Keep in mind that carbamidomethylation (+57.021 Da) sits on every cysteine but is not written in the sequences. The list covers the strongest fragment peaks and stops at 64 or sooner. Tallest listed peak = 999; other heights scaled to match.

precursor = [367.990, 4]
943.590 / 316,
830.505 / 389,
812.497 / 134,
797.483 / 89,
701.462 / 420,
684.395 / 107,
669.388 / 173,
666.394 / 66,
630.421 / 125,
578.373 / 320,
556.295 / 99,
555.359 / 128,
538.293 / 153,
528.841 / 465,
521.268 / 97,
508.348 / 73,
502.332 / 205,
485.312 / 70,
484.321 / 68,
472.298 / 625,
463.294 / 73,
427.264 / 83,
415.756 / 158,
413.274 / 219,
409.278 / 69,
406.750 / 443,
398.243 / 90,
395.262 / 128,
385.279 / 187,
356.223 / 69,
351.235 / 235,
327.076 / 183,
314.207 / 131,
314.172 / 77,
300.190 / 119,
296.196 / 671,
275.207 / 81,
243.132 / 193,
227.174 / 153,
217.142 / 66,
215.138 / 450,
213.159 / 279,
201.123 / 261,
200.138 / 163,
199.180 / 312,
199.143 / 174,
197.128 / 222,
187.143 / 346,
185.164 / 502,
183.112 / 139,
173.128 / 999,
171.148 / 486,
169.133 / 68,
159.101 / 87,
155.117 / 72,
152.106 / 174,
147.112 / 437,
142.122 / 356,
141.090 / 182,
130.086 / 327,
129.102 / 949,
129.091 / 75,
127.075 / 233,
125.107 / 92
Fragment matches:
147.112 y1
275.207 y2
502.332 y4
630.421 y5
701.462 y6
351.235 y6(2+)
830.505 y7
415.756 y7(2+)
943.590 y8
472.298 y8(2+)
528.841 y9(2+)
578.373 y10(2+)
215.138 b2
314.207 b3
413.274 b4
129.102 y1-H2O
130.086 y1-NH3
484.321 y4-H2O
812.497 y7-H2O
406.750 y7-H2O(2+)
463.294 y8-H2O(2+)
197.128 b2-H2O
296.196 b3-H2O
395.262 b4-H2O
508.348 b5-H2O
187.143 a2
385.279 a4
171.148 int(VV-CO)
173.128 int(TV-CO)
183.112 int(TV-H2O)
185.164 int(VI-CO)
199.143 int(VV)
199.180 int(IL-CO)
200.138 int(AK)
201.123 int(TV)
213.159 int(VI)
227.174 int(IL)
243.132 int(LE)
300.190 int(TVV)
314.172 int(LEA)
427.264 int(AKNL)
Best candidate: LTVVILEAKNLKK, probability 99%
Mods: none
Formula: C68H125N17O18
Monoisotopic mass: 1467.9389 Da
Bonds covered: 10 of 12
From protein: Synaptotagmin-1 (SYT1, P21579)
Residues: 290-302
Protein's organism: Homo sapiens
Observed mass: 1467.931 Da
Order not shown by the fragments: L1-T2, N10-L11

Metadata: The sample was obtained from Homo sapiens. Protein cleavage by trypsin. Acquired with HCD fragmentation.